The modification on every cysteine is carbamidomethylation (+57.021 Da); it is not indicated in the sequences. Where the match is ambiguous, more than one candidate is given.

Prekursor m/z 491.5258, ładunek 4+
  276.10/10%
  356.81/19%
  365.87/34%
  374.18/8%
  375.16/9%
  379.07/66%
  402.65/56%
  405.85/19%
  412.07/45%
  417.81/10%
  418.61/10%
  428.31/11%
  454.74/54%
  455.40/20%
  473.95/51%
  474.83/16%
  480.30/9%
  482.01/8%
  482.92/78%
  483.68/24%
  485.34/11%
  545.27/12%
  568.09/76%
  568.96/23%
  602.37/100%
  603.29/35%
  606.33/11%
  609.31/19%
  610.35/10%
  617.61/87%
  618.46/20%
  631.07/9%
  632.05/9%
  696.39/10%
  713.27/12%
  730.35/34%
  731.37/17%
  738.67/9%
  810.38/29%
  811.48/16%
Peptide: RHSKPNPM[Oxidation]LGVQGGIVEK
Match probability: 99%
Modifications: oxidation on M8
Molecular formula: C84H143N27O25S
Calculated mass: 1962.0469 Da
Observed mass: 1962.074 Da
Labelled peaks:
  276.10/10% (y2+)
  356.81/19% (?)
  365.87/34% (y7++)
  374.18/8% (?)
  375.16/9% (y3+)
  379.07/66% (b10+++)
  402.65/56% (?)
  405.85/19% (?)
  412.07/45% (b11+++)
  417.81/10% (?)
  418.61/10% (?)
  428.31/11% (?)
  454.74/54% (b12+++)
  455.40/20% (?)
  473.95/51% (?)
  474.83/16% (?)
  480.30/9% (?)
  482.01/8% (?)
  482.92/78% (b8++)
  483.68/24% (?)
  485.34/11% (?)
  545.27/12% (y5+)
  568.09/76% (b10++)
  568.96/23% (?)
  602.37/100% (y6+)
  603.29/35% (y6+ iso1)
  606.33/11% (b5+)
  609.31/19% (?)
  610.35/10% (?)
  617.61/87% (b11++)
  618.46/20% (?)
  631.07/9% (?)
  632.05/9% (?)
  696.39/10% (?)
  713.27/12% (y7-NH3+)
  730.35/34% (y7+)
  731.37/17% (y7+ iso1)
  738.67/9% (b14++)
  810.38/29% (?)
  811.48/16% (?)

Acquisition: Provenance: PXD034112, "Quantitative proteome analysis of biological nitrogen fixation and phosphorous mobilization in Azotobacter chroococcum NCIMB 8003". The digestion used trypsin. Acquisition: CID on Orbitrap Fusion. Fragments were measured at unit resolution, so match them within 0.5 m/z.